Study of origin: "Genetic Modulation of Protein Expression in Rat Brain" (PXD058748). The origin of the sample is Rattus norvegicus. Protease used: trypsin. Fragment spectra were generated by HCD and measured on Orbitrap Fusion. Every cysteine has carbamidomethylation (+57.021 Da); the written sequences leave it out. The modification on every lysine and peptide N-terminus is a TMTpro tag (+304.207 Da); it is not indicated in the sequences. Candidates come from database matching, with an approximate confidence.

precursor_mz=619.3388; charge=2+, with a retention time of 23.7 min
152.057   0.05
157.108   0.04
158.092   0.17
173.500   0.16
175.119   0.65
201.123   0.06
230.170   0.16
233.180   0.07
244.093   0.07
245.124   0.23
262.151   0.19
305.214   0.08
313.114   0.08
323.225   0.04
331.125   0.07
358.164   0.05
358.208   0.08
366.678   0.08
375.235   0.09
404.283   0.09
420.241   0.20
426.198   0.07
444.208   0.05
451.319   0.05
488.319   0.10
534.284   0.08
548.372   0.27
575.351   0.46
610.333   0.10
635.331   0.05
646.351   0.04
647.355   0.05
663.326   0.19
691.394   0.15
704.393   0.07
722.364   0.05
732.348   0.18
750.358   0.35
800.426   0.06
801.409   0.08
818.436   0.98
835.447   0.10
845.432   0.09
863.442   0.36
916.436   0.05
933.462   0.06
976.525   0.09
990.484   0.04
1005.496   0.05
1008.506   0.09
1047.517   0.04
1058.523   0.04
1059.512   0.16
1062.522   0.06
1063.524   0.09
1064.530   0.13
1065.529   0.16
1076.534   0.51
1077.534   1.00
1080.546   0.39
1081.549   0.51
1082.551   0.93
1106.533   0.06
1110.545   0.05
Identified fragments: {"157.108": "y1-H2O", "158.092": "y1-NH3", "175.119": "y1", "201.123": "int(SL)", "244.093": "int(NE)", "245.124": "y2-NH3", "262.151": "y2", "305.214": "intact tag", "313.114": "int(NES-H2O)", "331.125": "int(NES)", "358.208": "y3-NH3", "375.235": "y3", "420.241": "b1", "444.208": "int(NESL)", "488.319": "y4", "534.284": "b2", "575.351": "y5", "610.333": "prec-H2O 2+", "635.331": "a3", "663.326": "b3", "704.393": "y6", "722.364": "a4", "732.348": "b4-H2O", "750.358": "b4", "800.426": "y7-H2O", "801.409": "y7-NH3", "818.436": "y7", "835.447": "a5", "845.432": "b5-H2O", "863.442": "b5", "976.525": "b6"}
Candidate sequences:
#1 DNESLISR, 99%
Modifications: only the fixed ones; Calculated monoisotopic mass: 1236.6635 Da; Error: -0.3 ppm; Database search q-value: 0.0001